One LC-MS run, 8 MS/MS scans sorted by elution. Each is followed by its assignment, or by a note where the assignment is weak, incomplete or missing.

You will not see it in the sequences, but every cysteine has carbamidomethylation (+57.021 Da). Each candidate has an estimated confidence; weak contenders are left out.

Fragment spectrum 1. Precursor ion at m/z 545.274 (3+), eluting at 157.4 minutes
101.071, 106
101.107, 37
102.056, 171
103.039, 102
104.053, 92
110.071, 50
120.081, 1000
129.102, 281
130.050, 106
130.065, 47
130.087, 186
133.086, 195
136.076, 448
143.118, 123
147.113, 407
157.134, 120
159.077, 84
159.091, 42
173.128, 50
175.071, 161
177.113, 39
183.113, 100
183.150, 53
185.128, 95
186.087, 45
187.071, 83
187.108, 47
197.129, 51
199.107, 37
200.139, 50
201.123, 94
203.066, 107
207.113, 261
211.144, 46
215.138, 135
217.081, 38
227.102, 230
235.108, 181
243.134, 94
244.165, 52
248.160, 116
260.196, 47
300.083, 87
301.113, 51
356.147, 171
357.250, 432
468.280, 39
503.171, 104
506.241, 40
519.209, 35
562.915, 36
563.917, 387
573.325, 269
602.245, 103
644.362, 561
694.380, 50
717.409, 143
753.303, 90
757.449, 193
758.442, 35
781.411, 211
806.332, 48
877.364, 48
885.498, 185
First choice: DSDGQVFGALASEPLK
How sure: firm
Other contenders: -
PTMs: none
Order not fixed by the main ion series: D1-S2, D3-Q5, S12-E13
Assigned peaks:
101.071, 106 = imm. Q
101.107, 37 = imm. K
102.056, 171 = imm. E
103.039, 102 = unassigned
104.053, 92 = unassigned
110.071, 50 = unassigned
120.081, 1000 = imm. F
129.102, 281 = y1-H2O
130.050, 106 = unassigned
130.065, 47 = unassigned
130.087, 186 = y1-NH3
133.086, 195 = unassigned
136.076, 448 = unassigned
143.118, 123 = unassigned
147.113, 407 = y1
157.134, 120 = internal AL-CO
159.077, 84 = internal AS
159.091, 42 = unassigned
173.128, 50 = unassigned
175.071, 161 = a2
177.113, 39 = unassigned
183.113, 100 = unassigned
183.150, 53 = internal PL-CO
185.128, 95 = internal AL
186.087, 45 = internal GQ
187.071, 83 = unassigned
187.108, 47 = unassigned
197.129, 51 = unassigned
199.107, 37 = internal EP-CO
200.139, 50 = unassigned
201.123, 94 = unassigned
203.066, 107 = b2
207.113, 261 = unassigned
211.144, 46 = internal PL
215.138, 135 = unassigned
217.081, 38 = internal SE
227.102, 230 = internal EP
235.108, 181 = unassigned
243.134, 94 = unassigned
244.165, 52 = unassigned
248.160, 116 = unassigned
260.196, 47 = y2
300.083, 87 = b3-H2O
301.113, 51 = internal DGQ
356.147, 171 = unassigned
357.250, 432 = y3
468.280, 39 = y4-H2O
503.171, 104 = b5
506.241, 40 = unassigned
519.209, 35 = unassigned
562.915, 36 = unassigned
563.917, 387 = unassigned
573.325, 269 = y5
602.245, 103 = b6
644.362, 561 = y6
694.380, 50 = unassigned
717.409, 143 = unassigned
753.303, 90 = unassigned
757.449, 193 = y7
758.442, 35 = unassigned
781.411, 211 = unassigned
806.332, 48 = b8
877.364, 48 = b9
885.498, 185 = y9

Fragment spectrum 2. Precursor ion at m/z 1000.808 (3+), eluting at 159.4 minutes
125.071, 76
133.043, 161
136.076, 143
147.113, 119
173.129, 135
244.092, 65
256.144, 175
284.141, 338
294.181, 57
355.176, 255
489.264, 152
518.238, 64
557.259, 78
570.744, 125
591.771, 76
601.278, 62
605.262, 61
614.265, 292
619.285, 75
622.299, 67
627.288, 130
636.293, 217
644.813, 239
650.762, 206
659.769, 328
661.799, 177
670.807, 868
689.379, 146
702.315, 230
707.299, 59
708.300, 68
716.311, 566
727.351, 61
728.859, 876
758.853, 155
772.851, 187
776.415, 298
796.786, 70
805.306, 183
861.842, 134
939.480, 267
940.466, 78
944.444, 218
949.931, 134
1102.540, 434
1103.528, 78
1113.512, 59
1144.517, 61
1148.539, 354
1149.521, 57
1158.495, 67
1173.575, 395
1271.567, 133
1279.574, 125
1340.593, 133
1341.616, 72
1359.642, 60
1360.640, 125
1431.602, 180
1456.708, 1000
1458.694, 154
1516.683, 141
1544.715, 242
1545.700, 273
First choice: IPERSGAGTEDSACIPWAYYSTVDQVK
How sure: good
Other contenders: -
PTMs: only the fixed ones
Order not fixed by the main ion series: I1-D11, S12-A13, T22-V23, D24-V26
Assigned peaks:
125.071, 76 = unassigned
133.043, 161 = imm. C(cam)
136.076, 143 = imm. Y
147.113, 119 = y1
173.129, 135 = unassigned
244.092, 65 = internal DQ
256.144, 175 = unassigned
284.141, 338 = unassigned
294.181, 57 = unassigned
355.176, 255 = internal PWA
489.264, 152 = y4
518.238, 64 = internal PWAY
557.259, 78 = b11²⁺
570.744, 125 = unassigned
591.771, 76 = b12-H2O²⁺
601.278, 62 = unassigned
605.262, 61 = unassigned
614.265, 292 = unassigned
619.285, 75 = unassigned
622.299, 67 = unassigned
627.288, 130 = b13-H2O²⁺
636.293, 217 = b13²⁺
644.813, 239 = unassigned
650.762, 206 = unassigned
659.769, 328 = unassigned
661.799, 177 = unassigned
670.807, 868 = unassigned
689.379, 146 = y6
702.315, 230 = unassigned
707.299, 59 = b14-H2O²⁺
708.300, 68 = unassigned
716.311, 566 = b14²⁺
727.351, 61 = unassigned
728.859, 876 = y12²⁺
758.853, 155 = unassigned
772.851, 187 = b15²⁺
776.415, 298 = y7
796.786, 70 = unassigned
805.306, 183 = unassigned
861.842, 134 = unassigned
939.480, 267 = y8
940.466, 78 = unassigned
944.444, 218 = y16²⁺
949.931, 134 = b18²⁺
1102.540, 434 = y9
1103.528, 78 = unassigned
1113.512, 59 = b11
1144.517, 61 = unassigned
1148.539, 354 = unassigned
1149.521, 57 = unassigned
1158.495, 67 = unassigned
1173.575, 395 = y10
1271.567, 133 = b13
1279.574, 125 = unassigned
1340.593, 133 = unassigned
1341.616, 72 = unassigned
1359.642, 60 = y11
1360.640, 125 = unassigned
1431.602, 180 = b14
1456.708, 1000 = y12
1458.694, 154 = unassigned
1516.683, 141 = unassigned
1544.715, 242 = b15
1545.700, 273 = unassigned

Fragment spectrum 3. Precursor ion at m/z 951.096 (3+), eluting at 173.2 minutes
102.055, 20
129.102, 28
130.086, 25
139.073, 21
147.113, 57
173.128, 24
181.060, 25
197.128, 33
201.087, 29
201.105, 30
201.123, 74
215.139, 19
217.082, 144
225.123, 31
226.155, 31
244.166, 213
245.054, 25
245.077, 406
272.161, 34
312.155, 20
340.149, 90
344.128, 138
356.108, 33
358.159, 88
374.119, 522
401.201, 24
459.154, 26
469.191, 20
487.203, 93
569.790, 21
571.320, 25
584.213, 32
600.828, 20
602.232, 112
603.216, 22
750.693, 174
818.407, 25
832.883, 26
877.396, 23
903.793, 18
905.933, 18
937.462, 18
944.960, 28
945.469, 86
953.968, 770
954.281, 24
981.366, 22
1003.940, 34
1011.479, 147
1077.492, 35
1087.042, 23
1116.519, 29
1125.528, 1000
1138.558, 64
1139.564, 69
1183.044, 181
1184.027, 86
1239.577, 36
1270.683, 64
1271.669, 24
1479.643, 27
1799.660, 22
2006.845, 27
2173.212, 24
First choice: DEELDPMDPSSYSDAPRGTWSTGLPK
How sure: good
Other contenders: -
PTMs: none
Order not fixed by the main ion series: D1-E2, P6-M7, P9-S11, Y12-D14, A15-L24
Assigned peaks:
102.055, 20 = imm. E
129.102, 28 = y1-H2O
130.086, 25 = y1-NH3
139.073, 21 = unassigned
147.113, 57 = y1
173.128, 24 = unassigned
181.060, 25 = unassigned
197.128, 33 = unassigned
201.087, 29 = unassigned
201.105, 30 = unassigned
201.123, 74 = unassigned
215.139, 19 = unassigned
217.082, 144 = a2
225.123, 31 = unassigned
226.155, 31 = y2-H2O
244.166, 213 = y2
245.054, 25 = unassigned
245.077, 406 = b2
272.161, 34 = internal TGL
312.155, 20 = unassigned
340.149, 90 = internal ELD-H2O
344.128, 138 = internal DPM
356.108, 33 = b3-H2O
358.159, 88 = internal ELD
374.119, 522 = b3
401.201, 24 = unassigned
459.154, 26 = internal DPMD
469.191, 20 = b4-H2O
487.203, 93 = b4
569.790, 21 = unassigned
571.320, 25 = unassigned
584.213, 32 = b5-H2O
600.828, 20 = unassigned
602.232, 112 = b5
603.216, 22 = unassigned
750.693, 174 = unassigned
818.407, 25 = y15²⁺
832.883, 26 = unassigned
877.396, 23 = unassigned
903.793, 18 = unassigned
905.933, 18 = unassigned
937.462, 18 = unassigned
944.960, 28 = y18-H2O²⁺
945.469, 86 = unassigned
953.968, 770 = y18²⁺
954.281, 24 = unassigned
981.366, 22 = unassigned
1003.940, 34 = unassigned
1011.479, 147 = y19²⁺
1077.492, 35 = unassigned
1087.042, 23 = unassigned
1116.519, 29 = y21-H2O²⁺
1125.528, 1000 = y21²⁺
1138.558, 64 = unassigned
1139.564, 69 = unassigned
1183.044, 181 = y22²⁺
1184.027, 86 = unassigned
1239.577, 36 = y23²⁺
1270.683, 64 = y12
1271.669, 24 = unassigned
1479.643, 27 = unassigned
1799.660, 22 = unassigned
2006.845, 27 = unassigned
2173.212, 24 = unassigned

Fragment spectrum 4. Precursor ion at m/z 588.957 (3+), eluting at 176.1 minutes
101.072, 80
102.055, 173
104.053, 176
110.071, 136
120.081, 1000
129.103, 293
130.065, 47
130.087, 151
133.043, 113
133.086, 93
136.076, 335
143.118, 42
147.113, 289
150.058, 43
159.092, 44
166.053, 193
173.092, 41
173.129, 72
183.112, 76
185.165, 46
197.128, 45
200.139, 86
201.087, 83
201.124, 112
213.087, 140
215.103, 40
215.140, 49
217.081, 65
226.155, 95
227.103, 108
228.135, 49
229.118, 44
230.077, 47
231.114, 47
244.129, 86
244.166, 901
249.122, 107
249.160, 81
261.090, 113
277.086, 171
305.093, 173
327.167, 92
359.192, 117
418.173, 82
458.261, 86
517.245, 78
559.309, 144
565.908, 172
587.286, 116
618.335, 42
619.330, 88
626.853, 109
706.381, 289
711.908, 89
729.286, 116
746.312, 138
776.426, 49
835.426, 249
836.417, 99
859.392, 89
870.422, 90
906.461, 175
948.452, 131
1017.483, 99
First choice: SGCIVNN[Deamidated]LAEFTVDPK
How sure: tentative
Other contenders: SGCIVN[Deamidated]NLAEFTVDPK (speculative)
The site of the modification is ambiguous.
Assigned peaks (first sequence):
101.072, 80 = unassigned
102.055, 173 = imm. E
104.053, 176 = unassigned
110.071, 136 = unassigned
120.081, 1000 = imm. F
129.103, 293 = y1-H2O
130.065, 47 = unassigned
130.087, 151 = y1-NH3
133.043, 113 = imm. C(cam)
133.086, 93 = unassigned
136.076, 335 = unassigned
143.118, 42 = unassigned
147.113, 289 = y1
150.058, 43 = unassigned
159.092, 44 = unassigned
166.053, 193 = unassigned
173.092, 41 = internal AE-CO
173.129, 72 = internal TV-CO
183.112, 76 = internal TV-H2O
185.165, 46 = unassigned
197.128, 45 = unassigned
200.139, 86 = unassigned
201.087, 83 = internal AE
201.124, 112 = internal TV
213.087, 140 = internal DP
215.103, 40 = internal VD
215.140, 49 = unassigned
217.081, 65 = unassigned
226.155, 95 = y2-H2O
227.103, 108 = unassigned
228.135, 49 = unassigned
229.118, 44 = internal N[Deamidated]L
230.077, 47 = internal NN[Deamidated]
231.114, 47 = internal FT-H2O
244.129, 86 = unassigned
244.166, 901 = y2
249.122, 107 = internal FT
249.160, 81 = unassigned
261.090, 113 = unassigned
277.086, 171 = unassigned
305.093, 173 = b3
327.167, 92 = unassigned
359.192, 117 = y3
418.173, 82 = b4
458.261, 86 = y4
517.245, 78 = b5
559.309, 144 = y5
565.908, 172 = unassigned
587.286, 116 = unassigned
618.335, 42 = unassigned
619.330, 88 = unassigned
626.853, 109 = unassigned
706.381, 289 = y6
711.908, 89 = unassigned
729.286, 116 = b7-NH3
746.312, 138 = b7
776.426, 49 = unassigned
835.426, 249 = y7
836.417, 99 = unassigned
859.392, 89 = b8
870.422, 90 = unassigned
906.461, 175 = y8
948.452, 131 = unassigned
1017.483, 99 = unassigned

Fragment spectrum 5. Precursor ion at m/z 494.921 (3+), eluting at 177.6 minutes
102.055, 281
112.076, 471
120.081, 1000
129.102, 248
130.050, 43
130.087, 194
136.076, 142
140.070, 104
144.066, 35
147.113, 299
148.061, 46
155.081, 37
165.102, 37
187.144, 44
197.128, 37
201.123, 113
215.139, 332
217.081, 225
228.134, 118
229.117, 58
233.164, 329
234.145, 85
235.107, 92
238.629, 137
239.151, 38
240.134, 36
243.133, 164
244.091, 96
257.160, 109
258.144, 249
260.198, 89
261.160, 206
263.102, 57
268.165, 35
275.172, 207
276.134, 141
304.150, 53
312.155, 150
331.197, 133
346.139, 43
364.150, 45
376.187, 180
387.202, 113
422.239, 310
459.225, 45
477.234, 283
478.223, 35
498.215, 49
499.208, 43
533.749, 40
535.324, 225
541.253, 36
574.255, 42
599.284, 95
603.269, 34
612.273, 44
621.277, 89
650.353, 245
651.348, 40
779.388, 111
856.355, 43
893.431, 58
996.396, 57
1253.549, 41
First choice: LFDTLNEDLFQK
How sure: firm
Other contenders: -
PTMs: none
Order not fixed by the main ion series: L1-F2
Assigned peaks:
102.055, 281 = imm. E
112.076, 471 = unassigned
120.081, 1000 = imm. F
129.102, 248 = y1-H2O
130.050, 43 = unassigned
130.087, 194 = y1-NH3
136.076, 142 = unassigned
140.070, 104 = unassigned
144.066, 35 = unassigned
147.113, 299 = y1
148.061, 46 = unassigned
155.081, 37 = unassigned
165.102, 37 = unassigned
187.144, 44 = internal TL-CO
197.128, 37 = internal TL-H2O
201.123, 113 = internal DL-CO
215.139, 332 = internal TL
217.081, 225 = internal DT
228.134, 118 = internal LN
229.117, 58 = internal DL
233.164, 329 = a2
234.145, 85 = unassigned
235.107, 92 = internal FD-CO
238.629, 137 = unassigned
239.151, 38 = unassigned
240.134, 36 = unassigned
243.133, 164 = unassigned
244.091, 96 = internal NE
257.160, 109 = y2-H2O
258.144, 249 = y2-NH3
260.198, 89 = unassigned
261.160, 206 = b2
263.102, 57 = internal FD
268.165, 35 = y4²⁺
275.172, 207 = y2
276.134, 141 = internal FQ
304.150, 53 = unassigned
312.155, 150 = unassigned
331.197, 133 = unassigned
346.139, 43 = internal FDT-H2O
364.150, 45 = internal FDT
376.187, 180 = b3
387.202, 113 = unassigned
422.239, 310 = y3
459.225, 45 = b4-H2O
477.234, 283 = b4
478.223, 35 = unassigned
498.215, 49 = unassigned
499.208, 43 = unassigned
533.749, 40 = unassigned
535.324, 225 = y4
541.253, 36 = unassigned
574.255, 42 = unassigned
599.284, 95 = unassigned
603.269, 34 = unassigned
612.273, 44 = unassigned
621.277, 89 = unassigned
650.353, 245 = y5
651.348, 40 = unassigned
779.388, 111 = y6
856.355, 43 = unassigned
893.431, 58 = y7
996.396, 57 = unassigned
1253.549, 41 = unassigned

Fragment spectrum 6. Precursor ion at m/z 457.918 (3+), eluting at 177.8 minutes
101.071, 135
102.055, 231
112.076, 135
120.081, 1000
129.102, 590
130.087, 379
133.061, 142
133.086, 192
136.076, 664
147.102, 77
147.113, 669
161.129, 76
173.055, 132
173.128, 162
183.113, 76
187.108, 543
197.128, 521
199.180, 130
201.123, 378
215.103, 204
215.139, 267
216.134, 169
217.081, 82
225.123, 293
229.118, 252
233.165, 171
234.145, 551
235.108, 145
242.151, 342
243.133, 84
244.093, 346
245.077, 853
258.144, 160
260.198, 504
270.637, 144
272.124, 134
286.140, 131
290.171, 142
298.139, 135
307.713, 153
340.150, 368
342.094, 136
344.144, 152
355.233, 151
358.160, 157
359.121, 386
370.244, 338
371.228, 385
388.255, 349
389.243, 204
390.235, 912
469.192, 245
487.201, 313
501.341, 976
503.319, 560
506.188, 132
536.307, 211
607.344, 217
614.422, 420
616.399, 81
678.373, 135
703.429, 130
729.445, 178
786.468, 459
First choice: EIDEVGDLLQLK
How sure: firm
Other contenders: -
PTMs: none
Order not fixed by the main ion series: E1-I2
Assigned peaks:
101.071, 135 = imm. Q
102.055, 231 = a1
112.076, 135 = unassigned
120.081, 1000 = unassigned
129.102, 590 = y1-H2O
130.087, 379 = y1-NH3
133.061, 142 = unassigned
133.086, 192 = unassigned
136.076, 664 = unassigned
147.102, 77 = unassigned
147.113, 669 = y1
161.129, 76 = unassigned
173.055, 132 = unassigned
173.128, 162 = unassigned
183.113, 76 = unassigned
187.108, 543 = unassigned
197.128, 521 = unassigned
199.180, 130 = unassigned
201.123, 378 = unassigned
215.103, 204 = unassigned
215.139, 267 = a2
216.134, 169 = unassigned
217.081, 82 = unassigned
225.123, 293 = b2-H2O
229.118, 252 = unassigned
233.165, 171 = unassigned
234.145, 551 = unassigned
235.108, 145 = unassigned
242.151, 342 = unassigned
243.133, 84 = b2
244.093, 346 = unassigned
245.077, 853 = unassigned
258.144, 160 = unassigned
260.198, 504 = y2
270.637, 144 = unassigned
272.124, 134 = internal VGD
286.140, 131 = internal EVG
290.171, 142 = unassigned
298.139, 135 = unassigned
307.713, 153 = y5²⁺
340.150, 368 = b3-H2O
342.094, 136 = unassigned
344.144, 152 = internal DEV
355.233, 151 = internal LLQ
358.160, 157 = b3
359.121, 386 = unassigned
370.244, 338 = y3-H2O
371.228, 385 = y3-NH3
388.255, 349 = y3
389.243, 204 = unassigned
390.235, 912 = unassigned
469.192, 245 = b4-H2O
487.201, 313 = b4
501.341, 976 = y4
503.319, 560 = unassigned
506.188, 132 = unassigned
536.307, 211 = unassigned
607.344, 217 = unassigned
614.422, 420 = y5
616.399, 81 = unassigned
678.373, 135 = unassigned
703.429, 130 = unassigned
729.445, 178 = y6
786.468, 459 = y7

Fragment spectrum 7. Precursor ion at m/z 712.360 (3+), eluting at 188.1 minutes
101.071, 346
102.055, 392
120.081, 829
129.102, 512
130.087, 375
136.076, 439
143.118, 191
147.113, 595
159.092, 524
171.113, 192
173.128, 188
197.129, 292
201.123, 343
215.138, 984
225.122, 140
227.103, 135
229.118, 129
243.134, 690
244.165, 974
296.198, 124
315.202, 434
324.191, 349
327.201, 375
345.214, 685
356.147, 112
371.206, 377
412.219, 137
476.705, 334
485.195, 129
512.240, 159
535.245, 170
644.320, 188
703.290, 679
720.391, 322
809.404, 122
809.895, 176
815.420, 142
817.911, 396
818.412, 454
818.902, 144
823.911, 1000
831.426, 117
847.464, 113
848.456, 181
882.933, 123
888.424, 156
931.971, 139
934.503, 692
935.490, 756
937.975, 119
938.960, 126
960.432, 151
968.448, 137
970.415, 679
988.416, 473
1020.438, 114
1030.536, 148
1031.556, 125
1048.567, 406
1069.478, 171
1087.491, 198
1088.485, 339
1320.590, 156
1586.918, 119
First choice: FPEEEAPSTVLSQN[Deamidated]LFTPK
How sure: firm
Other contenders: -
PTMs: deamidation on N14
Order not fixed by the main ion series: F1-A6, P7-T9, N14-F16
Assigned peaks:
101.071, 346 = imm. Q
102.055, 392 = imm. E
120.081, 829 = imm. F
129.102, 512 = y1-H2O
130.087, 375 = y1-NH3
136.076, 439 = unassigned
143.118, 191 = unassigned
147.113, 595 = y1
159.092, 524 = unassigned
171.113, 192 = unassigned
173.128, 188 = unassigned
197.129, 292 = unassigned
201.123, 343 = unassigned
215.138, 984 = unassigned
225.122, 140 = unassigned
227.103, 135 = unassigned
229.118, 129 = unassigned
243.134, 690 = unassigned
244.165, 974 = y2
296.198, 124 = unassigned
315.202, 434 = unassigned
324.191, 349 = unassigned
327.201, 375 = y3-H2O
345.214, 685 = y3
356.147, 112 = internal PEE
371.206, 377 = unassigned
412.219, 137 = unassigned
476.705, 334 = unassigned
485.195, 129 = b4-H2O
512.240, 159 = unassigned
535.245, 170 = unassigned
644.320, 188 = unassigned
703.290, 679 = b6
720.391, 322 = y6
809.404, 122 = unassigned
809.895, 176 = unassigned
815.420, 142 = unassigned
817.911, 396 = unassigned
818.412, 454 = unassigned
818.902, 144 = unassigned
823.911, 1000 = unassigned
831.426, 117 = y7-NH3
847.464, 113 = unassigned
848.456, 181 = y7
882.933, 123 = unassigned
888.424, 156 = unassigned
931.971, 139 = unassigned
934.503, 692 = unassigned
935.490, 756 = y8
937.975, 119 = unassigned
938.960, 126 = unassigned
960.432, 151 = a9
968.448, 137 = unassigned
970.415, 679 = b9-H2O
988.416, 473 = b9
1020.438, 114 = unassigned
1030.536, 148 = unassigned
1031.556, 125 = y9-NH3
1048.567, 406 = y9
1069.478, 171 = b10-H2O
1087.491, 198 = b10
1088.485, 339 = unassigned
1320.590, 156 = unassigned
1586.918, 119 = unassigned

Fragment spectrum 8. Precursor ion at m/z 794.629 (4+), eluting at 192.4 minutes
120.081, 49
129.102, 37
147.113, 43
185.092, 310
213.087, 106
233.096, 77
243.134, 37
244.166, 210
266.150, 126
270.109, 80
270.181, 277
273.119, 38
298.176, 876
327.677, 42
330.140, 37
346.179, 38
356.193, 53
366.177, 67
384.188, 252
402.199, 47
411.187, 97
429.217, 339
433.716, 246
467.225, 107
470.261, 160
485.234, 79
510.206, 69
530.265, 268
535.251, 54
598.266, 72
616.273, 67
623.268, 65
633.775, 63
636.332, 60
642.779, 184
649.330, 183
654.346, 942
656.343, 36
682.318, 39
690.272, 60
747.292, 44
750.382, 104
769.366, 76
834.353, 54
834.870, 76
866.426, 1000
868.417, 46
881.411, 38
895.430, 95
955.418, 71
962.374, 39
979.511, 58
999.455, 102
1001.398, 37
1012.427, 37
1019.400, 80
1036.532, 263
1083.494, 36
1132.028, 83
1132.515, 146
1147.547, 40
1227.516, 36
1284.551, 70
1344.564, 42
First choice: [Acetyl]-AALMTPGTGAPPAPGDFSGEGSQGLPDPSPEPK
How sure: good
Other contenders: -
PTMs: acetylation on the N-terminus
Order not fixed by the main ion series: A1-A2, P6-A10, P12-A13, P14-Q23, P28-S29, P30-E31
Assigned peaks:
120.081, 49 = imm. F
129.102, 37 = y1-H2O
147.113, 43 = y1
185.092, 310 = b2
213.087, 106 = internal PD
233.096, 77 = internal MT
243.134, 37 = unassigned
244.166, 210 = y2
266.150, 126 = internal APP
270.109, 80 = internal PGD
270.181, 277 = a3
273.119, 38 = internal GSQ
298.176, 876 = b3
327.677, 42 = y6²⁺
330.140, 37 = internal GSQG
346.179, 38 = internal LMT
356.193, 53 = unassigned
366.177, 67 = unassigned
384.188, 252 = internal PGTGA
402.199, 47 = unassigned
411.187, 97 = internal PSPE
429.217, 339 = b4
433.716, 246 = y8²⁺
467.225, 107 = unassigned
470.261, 160 = y4
485.234, 79 = unassigned
510.206, 69 = unassigned
530.265, 268 = b5
535.251, 54 = internal PPAPGD
598.266, 72 = unassigned
616.273, 67 = unassigned
623.268, 65 = internal PDPSPE
633.775, 63 = unassigned
636.332, 60 = y6-H2O
642.779, 184 = unassigned
649.330, 183 = unassigned
654.346, 942 = y6
656.343, 36 = unassigned
682.318, 39 = unassigned
690.272, 60 = unassigned
747.292, 44 = unassigned
750.382, 104 = unassigned
769.366, 76 = y7
834.353, 54 = unassigned
834.870, 76 = unassigned
866.426, 1000 = y8
868.417, 46 = unassigned
881.411, 38 = unassigned
895.430, 95 = b10-H2O
955.418, 71 = unassigned
962.374, 39 = unassigned
979.511, 58 = y9
999.455, 102 = y20²⁺
1001.398, 37 = unassigned
1012.427, 37 = unassigned
1019.400, 80 = unassigned
1036.532, 263 = y10
1083.494, 36 = y22²⁺
1132.028, 83 = y23²⁺
1132.515, 146 = unassigned
1147.547, 40 = unassigned
1227.516, 36 = unassigned
1284.551, 70 = unassigned
1344.564, 42 = unassigned

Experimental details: Species sampled: Homo sapiens. Conditions of this sample: material: colorectal tissue, microdissected cells (FFPE); clinical group: cancer. The enzyme used for digestion was trypsin. These are HCD spectra.